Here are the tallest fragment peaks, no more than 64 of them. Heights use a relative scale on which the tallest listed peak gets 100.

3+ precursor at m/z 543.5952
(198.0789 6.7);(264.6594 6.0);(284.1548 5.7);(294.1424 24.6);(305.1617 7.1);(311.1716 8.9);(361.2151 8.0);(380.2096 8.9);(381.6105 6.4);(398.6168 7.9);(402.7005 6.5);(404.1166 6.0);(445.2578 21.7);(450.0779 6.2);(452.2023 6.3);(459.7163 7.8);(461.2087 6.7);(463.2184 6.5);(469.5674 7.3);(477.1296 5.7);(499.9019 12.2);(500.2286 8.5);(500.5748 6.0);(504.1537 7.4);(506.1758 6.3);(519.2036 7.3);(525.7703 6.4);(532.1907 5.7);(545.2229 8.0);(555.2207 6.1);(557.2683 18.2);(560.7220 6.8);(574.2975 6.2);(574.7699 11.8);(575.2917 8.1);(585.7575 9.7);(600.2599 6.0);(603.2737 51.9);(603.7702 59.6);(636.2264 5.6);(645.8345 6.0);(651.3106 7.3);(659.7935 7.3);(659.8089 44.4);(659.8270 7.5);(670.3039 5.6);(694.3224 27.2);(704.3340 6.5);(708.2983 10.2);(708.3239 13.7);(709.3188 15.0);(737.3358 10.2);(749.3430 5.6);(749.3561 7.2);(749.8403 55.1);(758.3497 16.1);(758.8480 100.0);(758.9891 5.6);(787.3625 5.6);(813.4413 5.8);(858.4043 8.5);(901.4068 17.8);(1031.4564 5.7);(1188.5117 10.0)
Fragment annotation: y3 at 445.2578, y4 at 574.2975, y6^2 at 402.7005, y7^2 at 459.7163, y9^2 at 574.7699, y10^2 at 603.2737, y11^2 at 659.8270, y12^2 at 694.3224, y12^3 at 463.2184, y13^2 at 758.3497, b3 at 311.1716, y4-NH3 at 557.2683, y6-NH3 at 787.3625, y7-NH3 at 901.4068, y10-NH3 at 1188.5117, y11-NH3^2 at 651.3106, y13-H2O^2 at 749.3561, y13-NH3^2 at 749.8403, b3-NH3 at 294.1424, y10^2 M+1 at 603.7702
First choice: LQS[-18.0106]IGTENTEENRR
Assignment confidence: highly likely
Precursor error: -16.9 ppm
Cleavages seen: 9 of 13
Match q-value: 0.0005
Stretches of unproven order: T6-E7, T9-E10, N12-R14

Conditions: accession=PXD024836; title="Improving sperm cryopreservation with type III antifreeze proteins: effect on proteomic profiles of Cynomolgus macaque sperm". Digested with trypsin. These spectra were measured on timsTOF Pro.